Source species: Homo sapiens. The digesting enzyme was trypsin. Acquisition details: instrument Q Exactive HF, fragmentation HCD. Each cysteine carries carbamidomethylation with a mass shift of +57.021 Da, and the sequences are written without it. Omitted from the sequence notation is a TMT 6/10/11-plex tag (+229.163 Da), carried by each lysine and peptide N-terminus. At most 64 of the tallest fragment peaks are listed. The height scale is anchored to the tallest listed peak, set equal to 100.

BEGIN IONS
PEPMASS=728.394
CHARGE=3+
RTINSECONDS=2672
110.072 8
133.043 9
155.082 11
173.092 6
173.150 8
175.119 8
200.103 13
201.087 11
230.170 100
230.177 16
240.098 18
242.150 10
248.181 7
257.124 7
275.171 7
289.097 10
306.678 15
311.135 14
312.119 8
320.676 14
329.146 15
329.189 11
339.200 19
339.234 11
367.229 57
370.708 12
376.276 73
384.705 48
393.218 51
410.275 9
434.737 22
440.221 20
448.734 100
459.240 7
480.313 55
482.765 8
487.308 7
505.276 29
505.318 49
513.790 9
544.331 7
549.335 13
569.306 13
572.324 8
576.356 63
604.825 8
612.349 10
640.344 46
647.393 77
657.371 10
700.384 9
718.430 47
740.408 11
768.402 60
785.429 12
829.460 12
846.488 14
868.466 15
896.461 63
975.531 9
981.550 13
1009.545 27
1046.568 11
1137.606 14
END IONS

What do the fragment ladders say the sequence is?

The uncharged mass of the precursor at m/z 728.394 (3+) is 2182.160 Da.

y ladder from the C-terminus, baseline water + proton = 19.018:
y1 376.276: +357.258 = K(+229.16)
y2 505.318: +129.042 = E
y3 576.356: +71.038 = A
y4 647.393: +71.037 = A
y5 718.430: +71.037 = A
y6 846.488: +128.058 = Q
y7 975.531: +129.043 = E
y8 1046.568: +71.037 = A
Between the last y ion and the whole peptide (MH+): 1136.60 = an unresolved gap

The b series goes from the N-terminus, and its starting value is a proton (1.007):
b1 367.229: +366.222 = H with the terminal +229.16
b2 480.313: +113.084 = L/I
b3 640.344: +160.031 = C(+57.02)
b4 768.402: +128.058 = Q
b5 896.461: +128.059 = Q
b6 1009.545: +113.084 = L/I
b7 1137.606: +128.061 = Q

Result: HLCQQLQAEQAAAEK, 2182.157 Da (calculated). The masses do not tell L from I, so that choice is not read from the ladders.

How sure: 99%
Identified fragments: 376.276 is y1; 505.318 is y2; 576.356 is y3; 647.393 is y4; 718.430 is y5; 846.488 is y6; 975.531 is y7; 1046.568 is y8; 367.229 is b1; 480.313 is b2; 640.344 is b3; 320.676 is b3 2+; 768.402 is b4; 384.705 is b4 2+; 896.461 is b5; 448.734 is b5 2+; 1009.545 is b6; 505.276 is b6 2+; 1137.606 is b7; 569.306 is b7 2+; 604.825 is b8 2+; 487.308 is y2-H2O; 829.460 is y6-NH3; 440.221 is b5-NH3 2+; 339.234 is a1; 612.349 is a3; 740.408 is a4; 868.466 is a5; 981.550 is a6; 173.092 is internal-AE-CO; 200.103 is internal-QA; 201.087 is internal-AE; 242.150 is internal-QL; 257.124 is internal-QQ; 289.097 is internal-CQ; 311.135 is internal-QAE-H2O; 329.146 is internal-QAE; 110.072 is immonium H; 133.043 is immonium C(cam); 230.170 is cleaved tag